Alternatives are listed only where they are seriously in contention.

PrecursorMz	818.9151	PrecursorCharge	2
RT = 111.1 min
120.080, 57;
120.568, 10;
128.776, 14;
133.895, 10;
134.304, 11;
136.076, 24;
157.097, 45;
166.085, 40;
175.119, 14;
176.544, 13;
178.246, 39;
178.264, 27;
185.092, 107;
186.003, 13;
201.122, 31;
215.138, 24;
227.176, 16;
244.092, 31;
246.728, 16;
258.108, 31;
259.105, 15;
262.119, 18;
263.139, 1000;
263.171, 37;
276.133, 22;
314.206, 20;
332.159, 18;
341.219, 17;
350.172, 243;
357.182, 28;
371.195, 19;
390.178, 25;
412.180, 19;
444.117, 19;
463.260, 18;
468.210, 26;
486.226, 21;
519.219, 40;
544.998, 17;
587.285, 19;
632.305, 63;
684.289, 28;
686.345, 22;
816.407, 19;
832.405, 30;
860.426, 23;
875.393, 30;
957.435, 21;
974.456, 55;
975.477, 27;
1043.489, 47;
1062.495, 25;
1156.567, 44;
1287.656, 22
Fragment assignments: 263.139: y(2) | 350.172: y(3) | 185.092: internal SP | 632.305: b(6) | 120.080: imm F | 974.456: b(9) | 1043.489: b(10)-H2O | 157.097: internal SP-CO | 1156.567: b(11)-H2O | 166.085: y(1) | 519.219: b(5) | 244.092: internal DQ | 258.108: internal QE | 201.122: internal SL | 875.393: b(8) | 390.178: b(4) | 276.133: internal FQ | 1287.656: b(12) | 957.435: b(9)-NH3 | 314.206: internal SLL | 371.195: internal QEL | 332.159: y(3)-H2O | 463.260: y(4) | 262.119: b(3) | 227.176: internal LL
ID: GGFQELDQVSLLSPF
Probability: 0.99
Mods: none; Elemental formula: C75H113N17O24; Monoisotopic mass: 1635.8144 Da; Matched intensity: 77%; Bonds covered: 10 of 14; Measured neutral mass: 1635.816 Da; Order not fixed by the main ion series: G1-F3, D7-Q8, S10-L11

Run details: The sample: organism: Saccharomyces cerevisiae. Digestion was done with trypsin. Precursor fragmentation: HCD.